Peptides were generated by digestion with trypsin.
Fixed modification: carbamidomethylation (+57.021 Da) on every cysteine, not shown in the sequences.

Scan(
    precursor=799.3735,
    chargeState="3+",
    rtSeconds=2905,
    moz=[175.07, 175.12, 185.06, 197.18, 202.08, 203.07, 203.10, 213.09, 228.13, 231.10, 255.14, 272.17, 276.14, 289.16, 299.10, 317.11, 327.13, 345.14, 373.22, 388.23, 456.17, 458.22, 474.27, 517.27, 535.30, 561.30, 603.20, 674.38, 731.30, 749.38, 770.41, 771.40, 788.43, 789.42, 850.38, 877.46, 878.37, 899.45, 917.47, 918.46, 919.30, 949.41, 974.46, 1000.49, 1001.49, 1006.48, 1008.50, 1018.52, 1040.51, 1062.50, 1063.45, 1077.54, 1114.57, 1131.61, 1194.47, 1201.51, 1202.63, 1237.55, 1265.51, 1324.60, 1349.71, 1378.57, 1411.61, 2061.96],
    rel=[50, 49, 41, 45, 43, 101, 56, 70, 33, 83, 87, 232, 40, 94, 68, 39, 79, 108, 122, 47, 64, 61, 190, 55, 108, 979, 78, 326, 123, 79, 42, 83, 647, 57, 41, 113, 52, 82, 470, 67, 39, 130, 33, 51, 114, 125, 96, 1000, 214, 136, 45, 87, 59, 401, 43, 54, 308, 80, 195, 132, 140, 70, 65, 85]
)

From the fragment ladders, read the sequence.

Precursor: m/z 799.3735; charge: 3+; neutral mass: 2395.099 Da.

The y ions, taken from the C-terminus, build up from water plus a proton (19.018):
y1 175.12: +156.10 = R
y2 272.17: +97.05 = P
y3 373.22: +101.05 = T
y4 474.27: +101.05 = T
y5 561.30: +87.03 = S
y6 674.38: +113.08 = L/I
y7 788.43: +114.05 = N
y8 917.47: +129.04 = E
y9 1018.52: +101.05 = T
y10 1131.61: +113.09 = L/I
y11 1202.63: +71.02 = A
y12 1349.71: +147.08 = F
Spacing between the final y ion and MH+: 1046.40 = residues not identified by this step

For the b series, read from the N-terminus and start from a proton (1.007):
b2 203.07: +202.06 = a gap, perhaps A + M, or D + S
b3 317.11: +114.04 = N
b(n) 919.30: +602.19 = residues not identified by this step
b(n) 1194.47: +275.17 = a gap, perhaps F + K
b(n) 1265.51: +71.04 = A

b 919.30 plus y 1349.71 differs from the neutral mass plus two protons by 128.10 = K

Reading, N- to C-terminus: (202.06 Da)N(602.19 Da)KFALTENLSTTPR (unresolved stretches are given as masses). I and L are not distinguished.

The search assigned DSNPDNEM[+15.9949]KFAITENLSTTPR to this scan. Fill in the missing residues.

The gap of 202.06 is DS, calculated 202.059.
The gap of 602.19 is PDNEM[+15.9949], calculated 602.201.
The whole peptide comes to 2395.096 Da, against 2395.099 measured.

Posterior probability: 0.99
Ion assignments: [(175.12, "y1"), (272.17, "y2"), (373.22, "y3"), (474.27, "y4"), (561.30, "y5"), (674.38, "y6"), (788.43, "y7"), (917.47, "y8"), (1018.52, "y9"), (1131.61, "y10"), (1202.63, "y11"), (1349.71, "y12"), (877.46, "y15++"), (1040.51, "y18++"), (203.07, "b2"), (317.11, "b3"), (919.30, "b8"), (1194.47, "b10"), (1265.51, "b11"), (255.14, "y2-NH3"), (770.41, "y7-H2O"), (771.40, "y7-NH3"), (899.45, "y8-H2O"), (1000.49, "y9-H2O"), (1001.49, "y9-NH3"), (1114.57, "y10-NH3"), (2061.96, "y18-H2O"), (1008.50, "y18-CH4SO++"), (185.06, "b2-H2O"), (299.10, "b3-H2O"), (1201.51, "b11-CH4SO"), (202.08, "int SN"), (203.10, "int TT"), (213.09, "int PD"), (228.13, "int NL"), (231.10, "int TE"), (276.14, "int M[+15.9949]K"), (327.13, "int NPD"), (345.14, "int TEN"), (456.17, "int PDNE"), (458.22, "int ITEN"), (603.20, "int PDNEM[+15.9949]"), (731.30, "int PDNEM[+15.9949]K")]
Probable second peptide in the scan: WSSCAEQDVFVGGR, charge 2, m/z 799.36; its peaks: y3 289.16, y4 388.23, y5 535.30, y10 1077.54, y12 1324.60